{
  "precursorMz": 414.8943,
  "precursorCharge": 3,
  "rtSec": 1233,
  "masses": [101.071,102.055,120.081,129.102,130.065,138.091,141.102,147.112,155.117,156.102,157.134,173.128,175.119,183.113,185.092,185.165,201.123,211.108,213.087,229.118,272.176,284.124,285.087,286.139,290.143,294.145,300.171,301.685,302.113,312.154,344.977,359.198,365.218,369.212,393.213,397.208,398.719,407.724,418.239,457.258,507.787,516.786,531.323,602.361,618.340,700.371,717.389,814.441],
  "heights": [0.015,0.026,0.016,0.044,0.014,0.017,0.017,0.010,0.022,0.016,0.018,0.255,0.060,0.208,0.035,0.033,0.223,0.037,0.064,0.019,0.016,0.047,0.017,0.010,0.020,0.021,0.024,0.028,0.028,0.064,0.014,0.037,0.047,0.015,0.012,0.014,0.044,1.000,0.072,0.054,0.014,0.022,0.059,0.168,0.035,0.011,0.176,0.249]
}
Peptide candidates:
1. EVTVPDALKDR, 0.99
Modifications: none; Chemical formula: C53H91N15O19; Calculated monoisotopic mass: 1241.6616 Da; Error: -0.4 ppm; Share of listed intensity explained: 72%; Bonds covered: 9 of 10; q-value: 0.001; Species: Akkermansia muciniphila; Specificity: one end was not made by the enzyme
Annotated peaks: 102.055 a1; 175.119 y1; 185.092 internal-PD-CO; 201.123 a2; 211.108 b2-H2O; 213.087 internal-PD; 229.118 b2; 284.124 internal-PDA; 290.143 y2; 301.685 y5²⁺; 312.154 b3-H2O; 359.198 y6²⁺; 397.208 internal-PDAL; 398.719 y7-H2O²⁺; 407.724 y7²⁺; 418.239 y3; 457.258 y8²⁺; 507.787 y9²⁺; 531.323 y4; 602.361 y5; 717.389 y6; 814.441 y7

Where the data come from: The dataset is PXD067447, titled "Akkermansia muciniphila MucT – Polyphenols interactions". organism=Akkermansia muciniphila ATCC BAA-835. The sample: strain: MucT (ATCC BAA-835); material: cells; medium: basal medium; treatment: vehicle control; time: 21 h. The proteins were cleaved with trypsin. Instrument: Orbitrap Exploris 480; fragmentation: HCD.